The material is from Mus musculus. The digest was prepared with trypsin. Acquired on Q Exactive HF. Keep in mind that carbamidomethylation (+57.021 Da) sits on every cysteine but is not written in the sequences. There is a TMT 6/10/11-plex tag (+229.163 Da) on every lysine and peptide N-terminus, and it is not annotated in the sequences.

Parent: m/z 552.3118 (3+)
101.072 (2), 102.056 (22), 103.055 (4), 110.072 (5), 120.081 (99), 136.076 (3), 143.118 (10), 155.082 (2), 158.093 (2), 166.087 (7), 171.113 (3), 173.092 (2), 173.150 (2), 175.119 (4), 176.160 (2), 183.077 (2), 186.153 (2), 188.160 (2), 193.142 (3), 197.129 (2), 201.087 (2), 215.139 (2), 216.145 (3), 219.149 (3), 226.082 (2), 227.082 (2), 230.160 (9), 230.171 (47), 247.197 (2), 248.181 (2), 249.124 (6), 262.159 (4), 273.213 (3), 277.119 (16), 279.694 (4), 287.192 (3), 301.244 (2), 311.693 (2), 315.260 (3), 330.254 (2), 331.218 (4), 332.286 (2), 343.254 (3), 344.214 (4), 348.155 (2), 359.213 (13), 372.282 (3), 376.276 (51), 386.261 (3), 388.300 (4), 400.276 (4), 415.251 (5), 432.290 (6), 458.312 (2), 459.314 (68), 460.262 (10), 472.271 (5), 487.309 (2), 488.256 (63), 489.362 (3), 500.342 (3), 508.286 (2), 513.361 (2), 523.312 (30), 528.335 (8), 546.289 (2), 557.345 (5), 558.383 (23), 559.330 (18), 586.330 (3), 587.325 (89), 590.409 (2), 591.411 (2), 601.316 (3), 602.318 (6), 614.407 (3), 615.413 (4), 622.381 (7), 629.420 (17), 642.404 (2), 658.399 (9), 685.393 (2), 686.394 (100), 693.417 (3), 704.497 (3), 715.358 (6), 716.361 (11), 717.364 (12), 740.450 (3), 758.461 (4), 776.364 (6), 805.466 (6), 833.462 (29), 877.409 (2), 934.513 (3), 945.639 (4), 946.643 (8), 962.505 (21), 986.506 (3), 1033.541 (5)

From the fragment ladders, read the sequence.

A precursor at m/z 552.3118 with charge 3+ means a neutral mass of 1653.914 Da.

y ladder, read from the C-terminal end, beginning with water plus a proton (19.018):
y1 376.276: +357.258 = K(+229.16)
y2 523.312: +147.036 = M(+15.99)
y3 622.381: +99.069 = V
y4 693.417: +71.036 = A
Step from the final y ion to the whole peptide (MH+): 961.50 = a gap, not read here

b series | from N-terminus | start H+ (1.007):
b1 359.213: +358.206 = E with the terminal +229.16
b2 488.256: +129.043 = E
b3 587.325: +99.069 = V
b4 686.394: +99.069 = V
b5 833.462: +147.068 = F
b6 962.505: +129.043 = E
b7 1033.541: +71.036 = A
Whole peptide (MH+, less water) minus the last b ion: 603.37 = a gap, not read here

Answer: the peptide is EEVVFEAVM[Oxidation]K, with calculated mass 1653.905 Da.

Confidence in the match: firm
What each peak is: 102.06 -> immonium E; 120.08 -> immonium F; 143.12 -> int(AV-CO); 171.11 -> int(AV); 173.09 -> int(EA-CO); 183.08 -> int(EA-H2O); 201.09 -> int(EA); 230.16 -> y2-CH4SO++; 230.17 -> intact tag; 249.12 -> int(FE-CO); 262.16 -> y2++; 277.12 -> int(FE); 279.69 -> y3-CH4SO++; 311.69 -> y3++; 331.22 -> a1; 348.16 -> int(FEA); 359.21 -> b1; 376.28 -> y1; 459.31 -> y2-CH4SO; 460.26 -> a2; 488.26 -> b2; 523.31 -> y2; 558.38 -> y3-CH4SO; 559.33 -> a3; 587.33 -> b3; 622.38 -> y3; 629.42 -> y4-CH4SO; 658.40 -> a4; 686.39 -> b4; 693.42 -> y4; 758.46 -> y5-CH4SO; 805.47 -> a5; 833.46 -> b5; 934.51 -> a6; 962.51 -> b6; 1033.54 -> b7